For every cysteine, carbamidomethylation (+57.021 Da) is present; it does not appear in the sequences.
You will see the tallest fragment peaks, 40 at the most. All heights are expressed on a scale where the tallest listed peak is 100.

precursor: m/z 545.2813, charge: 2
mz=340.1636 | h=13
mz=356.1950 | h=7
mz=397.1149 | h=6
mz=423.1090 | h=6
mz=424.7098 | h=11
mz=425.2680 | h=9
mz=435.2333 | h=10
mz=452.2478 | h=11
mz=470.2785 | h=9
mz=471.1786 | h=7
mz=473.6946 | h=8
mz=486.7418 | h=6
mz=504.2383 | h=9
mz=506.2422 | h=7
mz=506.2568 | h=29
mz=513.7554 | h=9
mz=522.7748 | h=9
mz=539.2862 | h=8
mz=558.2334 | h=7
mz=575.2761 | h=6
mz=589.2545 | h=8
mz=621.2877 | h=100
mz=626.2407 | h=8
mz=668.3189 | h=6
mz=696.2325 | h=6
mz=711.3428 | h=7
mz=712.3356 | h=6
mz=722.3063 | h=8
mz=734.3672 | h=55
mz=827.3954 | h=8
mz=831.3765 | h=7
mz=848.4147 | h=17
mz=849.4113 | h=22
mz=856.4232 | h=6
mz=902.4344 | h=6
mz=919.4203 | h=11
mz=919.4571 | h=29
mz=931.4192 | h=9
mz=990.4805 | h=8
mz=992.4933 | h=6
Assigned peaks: 506.2568 = y5 | 621.2877 = y6 +N[Deamidated] | 734.3672 = y7 +L | 848.4147 = y8 +N | 424.7098 = y8^2 | 919.4571 = y9 +A | 990.4805 = y10 +A | 356.1950 = b4 | 856.4232 = b9 | 831.3765 = y8-NH3 | 902.4344 = y9-NH3 | 486.7418 = y10-H2O^2 | 452.2478 = b5-NH3 | 711.3428 = b8-NH3
Putative IDs:
  VAANLN[Deamidated]SGQSK: very high
PTMs: deamidation on N6; Elemental formula: C44H76N14O18; Matched intensity: 58%; Protein's organism: Flavobacterium johnsoniae; Order not shown by the fragments: S7-Q9, S10-K11

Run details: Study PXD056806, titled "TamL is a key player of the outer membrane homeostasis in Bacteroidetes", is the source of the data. The sample analysed here came from Flavobacterium johnsoniae. Sample details: medium: CYE medium. The protease here was trypsin. Note that the instrument was timsTOF Pro.